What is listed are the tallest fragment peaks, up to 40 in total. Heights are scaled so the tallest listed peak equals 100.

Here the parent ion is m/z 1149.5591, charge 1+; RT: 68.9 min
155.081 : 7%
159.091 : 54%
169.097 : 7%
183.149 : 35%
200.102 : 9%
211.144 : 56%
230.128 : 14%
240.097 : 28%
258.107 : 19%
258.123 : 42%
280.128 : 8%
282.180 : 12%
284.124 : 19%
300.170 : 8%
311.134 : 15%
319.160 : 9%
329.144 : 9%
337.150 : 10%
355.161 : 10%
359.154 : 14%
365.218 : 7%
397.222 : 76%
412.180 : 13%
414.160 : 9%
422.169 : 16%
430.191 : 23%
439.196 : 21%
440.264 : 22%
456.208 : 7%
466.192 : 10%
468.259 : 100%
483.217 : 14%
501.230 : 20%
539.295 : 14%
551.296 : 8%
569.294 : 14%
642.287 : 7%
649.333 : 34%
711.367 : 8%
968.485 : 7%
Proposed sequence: ATEQAPLWAY
Assignment confidence: 90%
Runners-up: nothing close
Matched intensity: 50%
Cleavages seen: 4 of 9
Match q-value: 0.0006
From protein: Choline/ethanolaminephosphotransferase 1 (CEPT1, Q9Y6K0)
Organism: Homo sapiens
Neutral mass: 1148.552 Da
Annotation: 159.09 = imm(W) | 282.18 = int APL | 311.13 = int EQA-18 | 329.14 = int EQA | 359.15 = int TEQ | 397.22 = int PLW | 430.19 = b4 | 439.20 = y3 | 468.26 = int APLW | 483.22 = b5-18 | 501.23 = b5 | 649.33 = y5 | 711.37 = b7 | 968.49 = b9

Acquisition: Derived from Homo sapiens. Conditions of this sample: strain: C8166; material: T cell line cells; treatment: uninfected; extract: HLA class I-bound peptides (W6/32 immunoprecipitation). Peptides analyzed as is, no protease digest. Mass spectrometer: Orbitrap Fusion Lumos.